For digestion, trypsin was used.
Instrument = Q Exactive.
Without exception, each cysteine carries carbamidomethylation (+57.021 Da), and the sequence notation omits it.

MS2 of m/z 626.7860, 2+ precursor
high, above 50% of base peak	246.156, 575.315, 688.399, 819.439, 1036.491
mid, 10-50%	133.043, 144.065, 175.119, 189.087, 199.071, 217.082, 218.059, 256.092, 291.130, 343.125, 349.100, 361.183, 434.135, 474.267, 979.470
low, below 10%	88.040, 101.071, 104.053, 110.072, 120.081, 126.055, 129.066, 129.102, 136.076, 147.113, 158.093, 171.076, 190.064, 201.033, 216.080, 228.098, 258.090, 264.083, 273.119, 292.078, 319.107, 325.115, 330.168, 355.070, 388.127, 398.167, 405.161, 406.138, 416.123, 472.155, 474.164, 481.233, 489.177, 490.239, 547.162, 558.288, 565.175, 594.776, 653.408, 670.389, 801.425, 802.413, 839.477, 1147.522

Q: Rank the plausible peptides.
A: DTGCMLTLDAR - 99%

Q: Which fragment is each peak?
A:
88.040 a1
104.053 M immonium
133.043 C(cam) immonium
158.093 y1-NH3
175.119 y1
189.087 a2
190.064 internal-GC-CO
199.071 b2-H2O
217.082 b2
218.059 internal-GC
246.156 y2
256.092 b3-H2O
264.083 internal-CM-CO
292.078 internal-CM
319.107 internal-TGC
330.168 internal-TLD
349.100 internal-GCM
361.183 y3
405.161 internal-CML
406.138 a4
416.123 b4-H2O
434.135 b4
474.267 y4
481.233 y8-H2O++
490.239 y8++
547.162 b5-H2O
558.288 y5-NH3
565.175 b5
575.315 y5
670.389 y6-H2O
688.399 y6
801.425 y7-H2O
802.413 y7-NH3
819.439 y7
979.470 y8
1036.491 y9

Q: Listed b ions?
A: b2, b4 and b5.